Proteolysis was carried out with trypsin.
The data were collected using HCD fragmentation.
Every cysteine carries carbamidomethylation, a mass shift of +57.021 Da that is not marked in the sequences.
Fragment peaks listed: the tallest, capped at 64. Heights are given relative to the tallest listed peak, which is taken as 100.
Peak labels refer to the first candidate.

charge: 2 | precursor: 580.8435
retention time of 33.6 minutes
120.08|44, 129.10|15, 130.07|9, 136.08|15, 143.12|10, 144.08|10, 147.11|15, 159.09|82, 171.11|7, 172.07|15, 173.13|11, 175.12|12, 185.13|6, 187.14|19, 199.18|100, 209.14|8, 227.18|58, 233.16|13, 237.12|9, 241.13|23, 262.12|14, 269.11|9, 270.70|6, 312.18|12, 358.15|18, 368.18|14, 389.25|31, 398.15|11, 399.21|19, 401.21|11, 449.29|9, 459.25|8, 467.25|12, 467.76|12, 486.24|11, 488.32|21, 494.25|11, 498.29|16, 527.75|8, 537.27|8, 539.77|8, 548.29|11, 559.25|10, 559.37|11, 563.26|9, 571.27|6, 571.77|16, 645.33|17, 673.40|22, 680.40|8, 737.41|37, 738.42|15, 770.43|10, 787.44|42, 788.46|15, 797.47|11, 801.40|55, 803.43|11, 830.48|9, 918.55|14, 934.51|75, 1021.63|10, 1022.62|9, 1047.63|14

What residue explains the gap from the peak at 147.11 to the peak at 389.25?
The peaks are 242.14 apart, matching lysine (K) with a diglycine remnant of ubiquitin with residue mass 242.14.

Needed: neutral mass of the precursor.
1159.672 Da; that is (m/z − 1.00728) times 2.

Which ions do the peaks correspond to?
y(1) +K = 147.11 | y(2) +K(gg) = 389.25 | y(3) +V = 488.32 | y(5) +NA = 673.40 | y(6) +N = 787.44 | y(7) +F = 934.51 | y(7)^2 = 467.76 | b(2) +IL = 227.18 | y(1)-18 = 129.10 | y(7)-17^2 = 459.25 | a(2) = 199.18 | F immonium = 120.08

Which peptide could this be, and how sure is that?
ILFNNAVK(gg)K (confidence 0.99)